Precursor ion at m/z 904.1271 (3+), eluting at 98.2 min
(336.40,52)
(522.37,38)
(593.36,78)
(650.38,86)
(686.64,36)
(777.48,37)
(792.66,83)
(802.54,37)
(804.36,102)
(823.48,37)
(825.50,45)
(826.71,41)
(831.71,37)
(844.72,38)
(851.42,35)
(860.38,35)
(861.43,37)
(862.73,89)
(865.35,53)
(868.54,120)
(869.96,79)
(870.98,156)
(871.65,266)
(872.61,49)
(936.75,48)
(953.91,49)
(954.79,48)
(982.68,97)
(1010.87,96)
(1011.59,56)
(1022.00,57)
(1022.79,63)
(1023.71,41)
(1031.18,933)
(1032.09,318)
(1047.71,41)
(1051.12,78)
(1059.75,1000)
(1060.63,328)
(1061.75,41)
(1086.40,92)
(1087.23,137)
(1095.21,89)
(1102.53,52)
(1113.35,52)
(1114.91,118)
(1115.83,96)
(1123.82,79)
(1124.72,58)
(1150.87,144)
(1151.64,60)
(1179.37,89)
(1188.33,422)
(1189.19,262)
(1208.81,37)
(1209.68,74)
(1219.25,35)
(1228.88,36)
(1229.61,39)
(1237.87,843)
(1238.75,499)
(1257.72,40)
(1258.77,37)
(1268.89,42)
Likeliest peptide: VHVE(+57.02)QPPQIVRPPWADLTNEGDR (confidence 0.75); else VHVEQPPQIVRPPWAD(+57.02)LTNEGDR (confidence 0.10); else anything else (confidence 0.15)
The site of the modification is ambiguous.
Protein match: Interference hedgehog (ihog, Q9VM64); Residues: 346-368; Species: Drosophila melanogaster
Annotated peaks, taking the likeliest candidate:
- 522.37: b4
- 650.38: b5
- 792.66: y20+++
- 804.36: y7
- 869.96: y15++
- 953.91: b16++
- 982.68: y17++
- 1010.87: b17++
- 1031.18: y18++
- 1086.40: y19-H2O++ or y19-NH3++
- 1095.21: y19++
- 1179.37: y20-H2O++
- 1188.33: y20++
- 1237.87: y21++
- 1268.89: b22++

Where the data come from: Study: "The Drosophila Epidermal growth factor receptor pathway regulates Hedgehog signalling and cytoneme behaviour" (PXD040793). Organism of origin: Drosophila melanogaster. Larvae expressing UAS-Ihog-RFP or UAS-RFP (act-Gal4, Gal80ts, 18 h); RFP-Trap agarose immunoprecipitation; single SDS-PAGE gel slice, in-gel trypsin digestion; nanoLC C18 150 min gradient; LTQ-Orbitrap Velos DDA top20 CID. Conditions of this sample: material: whole larvae; genotype: act-Gal4, Gal80ts > UAS-Ihog-RFP; treatment: RFP-Trap pull-down of Ihog-RFP; time: 18 h transgene expression; extract: RFP-Trap immunoprecipitate. The protease used was trypsin. Acquired on LTQ Orbitrap Velos with CID. Fragment tolerance: 0.5 m/z.